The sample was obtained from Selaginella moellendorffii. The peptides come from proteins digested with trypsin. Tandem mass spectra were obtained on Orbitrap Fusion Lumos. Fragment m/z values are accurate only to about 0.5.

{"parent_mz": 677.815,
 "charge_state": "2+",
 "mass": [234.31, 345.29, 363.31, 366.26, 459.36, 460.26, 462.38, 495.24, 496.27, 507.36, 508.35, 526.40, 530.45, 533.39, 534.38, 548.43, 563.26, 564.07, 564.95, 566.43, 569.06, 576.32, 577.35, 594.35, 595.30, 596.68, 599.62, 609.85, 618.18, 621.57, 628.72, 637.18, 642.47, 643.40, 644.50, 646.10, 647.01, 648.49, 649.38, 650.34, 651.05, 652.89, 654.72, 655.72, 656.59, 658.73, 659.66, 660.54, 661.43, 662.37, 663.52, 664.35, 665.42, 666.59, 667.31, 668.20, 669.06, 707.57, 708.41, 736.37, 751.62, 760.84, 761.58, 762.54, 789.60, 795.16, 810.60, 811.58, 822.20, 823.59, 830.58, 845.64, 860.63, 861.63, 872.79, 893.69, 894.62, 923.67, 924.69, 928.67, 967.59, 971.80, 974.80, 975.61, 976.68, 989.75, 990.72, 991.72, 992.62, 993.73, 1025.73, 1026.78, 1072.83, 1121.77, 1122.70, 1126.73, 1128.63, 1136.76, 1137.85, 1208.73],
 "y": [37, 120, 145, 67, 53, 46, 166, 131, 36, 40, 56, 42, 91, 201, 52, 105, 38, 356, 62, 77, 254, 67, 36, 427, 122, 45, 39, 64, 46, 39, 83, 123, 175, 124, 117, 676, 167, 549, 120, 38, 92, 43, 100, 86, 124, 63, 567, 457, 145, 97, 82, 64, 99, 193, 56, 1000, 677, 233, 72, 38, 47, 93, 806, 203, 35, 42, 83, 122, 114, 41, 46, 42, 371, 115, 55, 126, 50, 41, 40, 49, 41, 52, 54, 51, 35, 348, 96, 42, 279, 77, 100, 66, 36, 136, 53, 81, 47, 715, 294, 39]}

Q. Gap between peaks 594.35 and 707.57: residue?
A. The separation is 113.22, consistent with leucine or isoleucine (L/I) at residue mass 113.08.

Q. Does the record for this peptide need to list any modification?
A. Yes, it has oxidation on M2 and oxidation on M3.

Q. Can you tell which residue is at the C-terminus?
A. Lysine, written K.

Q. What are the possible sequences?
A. AM(ox)M(ox)EVIDAVESK, confident

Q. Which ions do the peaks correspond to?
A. 761.58 y7+, 1136.76 y10+, 648.49 y6+, 594.35 b5+, 860.63 y8+, 989.75 y9+, 1137.85 y10+ iso1, 992.62 b9+, 569.06 y10++, 707.57 b6+, 762.54 y7+ iso1, 533.39 y5+, 642.47 y11++, 462.38 y4+, 363.31 y3+, 1121.77 b10+, 495.24 b4+, 595.30 b5+ iso1, 345.29 y3-H2O+, 649.38 y6+ iso1, 861.63 y8+ iso1, 990.72 y9+ iso1, 993.73 b9+ iso1, 566.43 a5+, 708.41 b6+ iso1, 576.32 b5-H2O+, 366.26 b3+, 1122.70 b10+ iso1, 534.38 y5+ iso1, 1208.73 b11+, 234.31 y2+, 496.27 b4+ iso1

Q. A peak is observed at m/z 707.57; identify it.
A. m/z 707.57 = b6+; the first 6 residues (AMMEVI), charge 1+.

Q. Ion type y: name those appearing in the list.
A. y2, y3, y4, y5, y6, y7, y8, y9, y10 and y11.